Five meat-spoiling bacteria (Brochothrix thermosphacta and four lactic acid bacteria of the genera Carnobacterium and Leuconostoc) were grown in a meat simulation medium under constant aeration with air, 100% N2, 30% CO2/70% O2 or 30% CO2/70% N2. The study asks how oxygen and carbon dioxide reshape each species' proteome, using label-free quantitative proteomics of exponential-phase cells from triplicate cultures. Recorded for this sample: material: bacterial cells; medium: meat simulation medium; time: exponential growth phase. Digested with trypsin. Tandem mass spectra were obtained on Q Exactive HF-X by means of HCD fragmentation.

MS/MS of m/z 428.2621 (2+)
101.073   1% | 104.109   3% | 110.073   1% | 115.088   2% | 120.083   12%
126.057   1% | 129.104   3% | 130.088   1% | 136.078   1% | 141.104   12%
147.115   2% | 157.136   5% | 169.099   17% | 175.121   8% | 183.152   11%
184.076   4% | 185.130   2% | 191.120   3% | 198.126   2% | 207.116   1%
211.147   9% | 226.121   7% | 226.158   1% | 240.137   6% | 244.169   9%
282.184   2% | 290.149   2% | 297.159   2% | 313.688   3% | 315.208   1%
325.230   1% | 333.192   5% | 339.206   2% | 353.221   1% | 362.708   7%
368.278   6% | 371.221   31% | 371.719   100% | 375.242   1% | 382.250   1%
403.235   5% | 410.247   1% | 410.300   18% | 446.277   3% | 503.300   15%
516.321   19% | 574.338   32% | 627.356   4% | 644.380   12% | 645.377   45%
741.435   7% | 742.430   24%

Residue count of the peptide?
A total of 9 residues.

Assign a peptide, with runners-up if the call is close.
#1 IPAAGLGTR, 0.99

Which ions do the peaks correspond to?
141.104: int PA-CO | 169.099: int PA | 175.121: y1 | 183.152: a2 | 211.147: b2 | 240.137: int PAA | 282.184: b3 | 297.159: int PAAG | 325.230: a4 | 333.192: y3 | 353.221: b4 | 371.719: y8²⁺ | 382.250: a5 | 410.247: b5 | 446.277: y4 | 503.300: y5 | 574.338: y6 | 645.377: y7 | 742.430: y8

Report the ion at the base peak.
Ion y8²⁺ is the peak at m/z 371.719: the last 8 residues (PAAGLGTR), charge 2+.

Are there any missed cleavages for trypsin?
No.

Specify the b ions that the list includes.
b2, b3, b4 and b5.